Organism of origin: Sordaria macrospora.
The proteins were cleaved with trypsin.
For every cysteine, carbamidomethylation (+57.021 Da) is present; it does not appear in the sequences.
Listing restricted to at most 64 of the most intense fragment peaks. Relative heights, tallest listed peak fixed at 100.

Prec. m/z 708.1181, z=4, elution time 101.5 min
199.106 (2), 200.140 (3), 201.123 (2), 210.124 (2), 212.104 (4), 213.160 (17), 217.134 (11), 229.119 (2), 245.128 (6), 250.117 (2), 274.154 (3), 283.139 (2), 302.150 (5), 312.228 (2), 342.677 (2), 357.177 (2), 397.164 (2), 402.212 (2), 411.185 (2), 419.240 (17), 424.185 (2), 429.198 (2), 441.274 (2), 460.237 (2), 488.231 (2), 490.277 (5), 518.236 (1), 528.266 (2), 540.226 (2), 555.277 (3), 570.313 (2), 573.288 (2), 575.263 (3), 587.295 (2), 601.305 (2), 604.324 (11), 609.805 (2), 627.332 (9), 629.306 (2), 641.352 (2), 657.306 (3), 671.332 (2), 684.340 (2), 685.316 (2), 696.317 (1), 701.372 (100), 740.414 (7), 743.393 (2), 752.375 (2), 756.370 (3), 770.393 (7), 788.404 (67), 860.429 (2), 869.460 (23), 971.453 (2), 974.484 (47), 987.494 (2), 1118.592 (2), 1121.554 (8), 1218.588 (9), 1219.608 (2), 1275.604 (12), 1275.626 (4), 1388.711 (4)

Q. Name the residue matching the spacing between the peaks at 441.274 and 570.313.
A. Here the gap is 129.039, a match for glutamate (E) with its residue mass of 129.043.

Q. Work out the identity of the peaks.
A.
419.240: y_3
210.124: y_3^2+
490.277: y_4
604.324: y_5
701.372: y_6
788.404: y_7
974.484: y_8
1121.554: y_9
609.805: y_10^2+
1275.626: y_11
1388.711: y_12
213.160: b_2
312.228: b_3
441.274: b_4
570.313: b_5
627.332: b_6
740.414: b_7
869.460: b_8
402.212: y_3-NH3
587.295: y_5-NH3
684.340: y_6-NH3
342.677: y_6-NH3^2+
770.393: y_7-H2O
629.306: y_11-H2O^2+
199.106: PT internal
201.123: SI internal
212.104: PN internal
217.134: PF-CO internal
229.119: VE internal
245.128: PF internal
283.139: PNA internal
302.150: GPF internal
429.198: EEGL internal
488.231: GPFW internal
518.236: PFWS internal
573.288: PTSSSI internal

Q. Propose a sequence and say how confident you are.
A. IVVEEGLEPTSSSILGPFWSPNAPFR
Confidence: 99%

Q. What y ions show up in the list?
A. y3, y4, y5, y6, y7, y8, y9, y10, y11 and y12.

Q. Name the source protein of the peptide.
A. Catechol dioxygenase (SMACR_00655, A0A8S8ZV27), residues 95 to 120.

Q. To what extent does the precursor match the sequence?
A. Using the theoretical m/z of 708.1169, one obtains an error of +1.7 ppm.